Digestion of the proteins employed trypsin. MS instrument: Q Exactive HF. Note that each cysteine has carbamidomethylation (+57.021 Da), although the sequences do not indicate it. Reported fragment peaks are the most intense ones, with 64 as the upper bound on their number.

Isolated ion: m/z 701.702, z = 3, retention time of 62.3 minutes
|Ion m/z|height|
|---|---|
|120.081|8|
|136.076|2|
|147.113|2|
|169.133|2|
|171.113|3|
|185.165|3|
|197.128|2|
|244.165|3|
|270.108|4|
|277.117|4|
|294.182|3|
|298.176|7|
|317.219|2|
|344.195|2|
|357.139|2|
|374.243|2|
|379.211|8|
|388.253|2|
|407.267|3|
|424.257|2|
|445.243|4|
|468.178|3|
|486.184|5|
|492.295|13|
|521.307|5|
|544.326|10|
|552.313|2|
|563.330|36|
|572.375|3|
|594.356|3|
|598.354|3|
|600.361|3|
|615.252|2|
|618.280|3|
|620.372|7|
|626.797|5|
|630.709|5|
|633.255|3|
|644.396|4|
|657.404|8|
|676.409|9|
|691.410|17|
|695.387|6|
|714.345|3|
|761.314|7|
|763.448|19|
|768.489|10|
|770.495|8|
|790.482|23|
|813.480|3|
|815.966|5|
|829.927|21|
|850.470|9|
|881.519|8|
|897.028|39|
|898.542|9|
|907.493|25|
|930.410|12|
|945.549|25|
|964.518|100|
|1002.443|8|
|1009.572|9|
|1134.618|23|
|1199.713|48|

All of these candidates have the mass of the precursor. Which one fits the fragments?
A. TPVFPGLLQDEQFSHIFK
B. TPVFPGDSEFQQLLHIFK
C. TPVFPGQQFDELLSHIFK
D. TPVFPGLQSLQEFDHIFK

TPVFPGDSEFQQLLHIFK (B). The number of matched b and y ions is 7 for A, 13 for B, 7 for C and 7 for D.

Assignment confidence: 99%
Matched peaks: 147.113 [y1], 294.182 [y2], 407.267 [y3], 544.326 [y4], 657.404 [y5], 770.495 [y6], 898.542 [y7], 695.387 [y11++], 829.927 [y14++], 298.176 [b3], 445.243 [b4], 714.345 [b7], 930.410 [b9], 881.519 [y7-NH3], 1009.572 [y8-NH3], 171.113 [a2], 120.081 [imm. F]